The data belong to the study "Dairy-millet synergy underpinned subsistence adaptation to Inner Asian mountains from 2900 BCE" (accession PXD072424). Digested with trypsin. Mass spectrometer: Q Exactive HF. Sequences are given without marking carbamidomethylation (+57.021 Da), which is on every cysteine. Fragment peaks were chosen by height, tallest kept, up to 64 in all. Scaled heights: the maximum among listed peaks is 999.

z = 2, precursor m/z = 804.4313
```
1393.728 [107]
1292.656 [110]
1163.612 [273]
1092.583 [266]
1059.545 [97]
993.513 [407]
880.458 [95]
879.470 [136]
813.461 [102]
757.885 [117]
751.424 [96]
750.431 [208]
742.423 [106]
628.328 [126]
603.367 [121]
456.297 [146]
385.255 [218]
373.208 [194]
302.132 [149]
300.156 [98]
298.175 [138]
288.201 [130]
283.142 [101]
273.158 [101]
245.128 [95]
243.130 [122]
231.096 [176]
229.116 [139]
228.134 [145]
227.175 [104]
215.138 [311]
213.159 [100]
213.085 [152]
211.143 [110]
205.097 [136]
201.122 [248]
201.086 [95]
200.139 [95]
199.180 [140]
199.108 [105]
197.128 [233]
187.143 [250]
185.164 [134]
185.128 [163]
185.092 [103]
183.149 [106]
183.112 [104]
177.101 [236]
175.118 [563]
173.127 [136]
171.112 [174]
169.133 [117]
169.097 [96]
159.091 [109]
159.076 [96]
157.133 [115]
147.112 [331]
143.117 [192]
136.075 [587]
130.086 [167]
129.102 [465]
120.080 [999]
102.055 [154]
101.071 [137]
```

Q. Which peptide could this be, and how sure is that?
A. LTTEAVNEFFAPIR (90%)

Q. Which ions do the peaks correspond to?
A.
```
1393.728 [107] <y12>
1292.656 [110] <y11>
1163.612 [273] <y10>
1092.583 [266] <y9>
1059.545 [97] <unassigned>
993.513 [407] <y8>
880.458 [95] <unassigned>
879.470 [136] <y7>
813.461 [102] <unassigned>
757.885 [117] <unassigned>
751.424 [96] <unassigned>
750.431 [208] <y6>
742.423 [106] <unassigned>
628.328 [126] <unassigned>
603.367 [121] <y5>
456.297 [146] <y4>
385.255 [218] <y3>
373.208 [194] <unassigned>
302.132 [149] <internal TEA>
300.156 [98] <internal EAV>
298.175 [138] <b3-18>
288.201 [130] <y2>
283.142 [101] <unassigned>
273.158 [101] <unassigned>
245.128 [95] <unassigned>
243.130 [122] <unassigned>
231.096 [176] <unassigned>
229.116 [139] <unassigned>
228.134 [145] <unassigned>
227.175 [104] <unassigned>
215.138 [311] <b2>
213.159 [100] <unassigned>
213.085 [152] <unassigned>
211.143 [110] <unassigned>
205.097 [136] <unassigned>
201.122 [248] <unassigned>
201.086 [95] <unassigned>
200.139 [95] <unassigned>
199.180 [140] <unassigned>
199.108 [105] <unassigned>
197.128 [233] <b2-18>
187.143 [250] <a2>
185.164 [134] <unassigned>
185.128 [163] <unassigned>
185.092 [103] <unassigned>
183.149 [106] <unassigned>
183.112 [104] <unassigned>
177.101 [236] <unassigned>
175.118 [563] <y1>
173.127 [136] <unassigned>
171.112 [174] <unassigned>
169.133 [117] <unassigned>
169.097 [96] <unassigned>
159.091 [109] <unassigned>
159.076 [96] <unassigned>
157.133 [115] <unassigned>
147.112 [331] <unassigned>
143.117 [192] <unassigned>
136.075 [587] <unassigned>
130.086 [167] <unassigned>
129.102 [465] <unassigned>
120.080 [999] <imm. F>
102.055 [154] <imm. E>
101.071 [137] <unassigned>
```

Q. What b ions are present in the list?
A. b2.